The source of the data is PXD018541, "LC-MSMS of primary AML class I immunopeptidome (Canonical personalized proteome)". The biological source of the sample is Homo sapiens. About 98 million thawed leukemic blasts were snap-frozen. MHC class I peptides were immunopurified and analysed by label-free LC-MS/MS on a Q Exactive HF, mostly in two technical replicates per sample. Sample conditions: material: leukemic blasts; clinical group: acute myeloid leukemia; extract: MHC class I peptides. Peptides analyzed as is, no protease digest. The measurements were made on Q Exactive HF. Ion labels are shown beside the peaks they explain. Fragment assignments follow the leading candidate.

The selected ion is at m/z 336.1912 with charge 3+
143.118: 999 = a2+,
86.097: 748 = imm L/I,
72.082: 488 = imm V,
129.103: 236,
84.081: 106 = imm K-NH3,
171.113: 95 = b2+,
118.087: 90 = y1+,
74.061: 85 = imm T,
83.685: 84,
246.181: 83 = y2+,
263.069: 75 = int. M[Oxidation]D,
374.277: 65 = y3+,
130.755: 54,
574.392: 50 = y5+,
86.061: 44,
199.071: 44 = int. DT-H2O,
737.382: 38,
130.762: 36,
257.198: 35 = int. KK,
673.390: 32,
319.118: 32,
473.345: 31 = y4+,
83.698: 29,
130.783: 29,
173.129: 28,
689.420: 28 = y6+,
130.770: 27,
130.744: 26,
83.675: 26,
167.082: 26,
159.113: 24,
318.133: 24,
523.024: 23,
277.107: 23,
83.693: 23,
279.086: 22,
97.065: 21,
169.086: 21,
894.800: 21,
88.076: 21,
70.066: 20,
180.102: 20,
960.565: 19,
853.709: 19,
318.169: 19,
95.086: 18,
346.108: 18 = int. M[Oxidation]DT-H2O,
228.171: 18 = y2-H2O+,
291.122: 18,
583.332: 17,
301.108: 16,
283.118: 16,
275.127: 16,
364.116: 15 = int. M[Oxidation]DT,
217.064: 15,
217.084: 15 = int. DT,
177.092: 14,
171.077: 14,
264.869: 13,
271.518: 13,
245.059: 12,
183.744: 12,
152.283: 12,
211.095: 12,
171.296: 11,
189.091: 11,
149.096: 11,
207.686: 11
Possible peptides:
#1 GLM[Oxidation]DTVKKV - very high, 99%
Elemental formula: C43H79N11O14S
Calculated monoisotopic mass: 1005.5529 Da
Mass error: -1.1 ppm
Share of listed intensity explained: 70%
Protein's organism: Homo sapiens
Neutral mass: 1005.552 Da
Residues whose order the peaks leave open: G1-L2